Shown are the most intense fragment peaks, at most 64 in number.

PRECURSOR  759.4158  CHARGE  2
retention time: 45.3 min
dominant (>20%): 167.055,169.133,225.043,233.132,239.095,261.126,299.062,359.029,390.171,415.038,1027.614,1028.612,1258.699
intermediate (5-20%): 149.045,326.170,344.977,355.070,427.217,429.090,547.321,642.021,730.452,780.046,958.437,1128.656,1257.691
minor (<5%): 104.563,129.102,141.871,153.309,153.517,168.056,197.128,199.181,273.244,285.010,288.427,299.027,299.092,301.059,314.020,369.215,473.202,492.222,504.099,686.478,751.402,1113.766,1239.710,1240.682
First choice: M(ox)IETPSIALANTIK
Confidence: 0.90
Calculated mass: 1516.8171 Da; Mass error: -0.0 ppm; Share of listed intensity explained: 42%; Cleavages seen: 4 of 13; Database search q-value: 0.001; Organism: Clostridioides difficile
Identified fragments: 730.452: y7, 1027.614: y10, 1128.656: y11, 1257.691: y12, 261.126: b2, 390.171: b3, 129.102: y1-H2O, 1239.710: y12-H2O, 1240.682: y12-NH3, 197.128: b2-CH4SO, 326.170: b3-CH4SO, 427.217: b4-CH4SO, 473.202: b4-H2O, 233.132: a2, 369.215: internal PSIA, 1028.612: y10 13C, 1258.699: y12 13C

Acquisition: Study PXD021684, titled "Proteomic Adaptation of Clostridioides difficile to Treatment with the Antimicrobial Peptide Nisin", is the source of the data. The sample under study is from Clostridioides difficile 630. Conditions of this sample: strain: 630Δerm; genotype: wild type; material: cells; medium: brain heart infusion; treatment: none (control, before nisin); time: 0 min; extract: membrane fraction; method: Q Exactive, top10 DDA. enzyme=trypsin. Precursor fragmentation: HCD.